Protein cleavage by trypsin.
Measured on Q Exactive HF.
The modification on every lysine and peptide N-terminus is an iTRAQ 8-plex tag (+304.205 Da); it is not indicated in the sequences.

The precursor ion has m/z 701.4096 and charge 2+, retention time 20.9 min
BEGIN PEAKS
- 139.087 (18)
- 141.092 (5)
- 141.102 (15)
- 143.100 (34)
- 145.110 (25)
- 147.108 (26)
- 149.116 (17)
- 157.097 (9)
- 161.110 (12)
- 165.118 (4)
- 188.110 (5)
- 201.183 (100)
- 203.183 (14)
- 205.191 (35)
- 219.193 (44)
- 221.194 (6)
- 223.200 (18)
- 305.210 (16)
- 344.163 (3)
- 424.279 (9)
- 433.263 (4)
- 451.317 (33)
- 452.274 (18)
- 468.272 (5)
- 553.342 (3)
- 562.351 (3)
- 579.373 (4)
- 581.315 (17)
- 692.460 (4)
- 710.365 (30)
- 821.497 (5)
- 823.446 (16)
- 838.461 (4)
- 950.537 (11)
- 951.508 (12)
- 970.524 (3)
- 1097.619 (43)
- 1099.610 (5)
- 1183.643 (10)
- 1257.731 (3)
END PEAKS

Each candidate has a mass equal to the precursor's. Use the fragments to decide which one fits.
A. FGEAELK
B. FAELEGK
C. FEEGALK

FEEGALK, choice C. Count the b and y ions that match: 4 for A, 4 for B and 8 for C.

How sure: 0.98
Peaks accounted for: y1 451.317, b3 710.365, b1 452.274, b2 581.315, tag ion 305.210, b6 951.508, y6 950.537, a1 424.279, y5 821.497, y4 692.460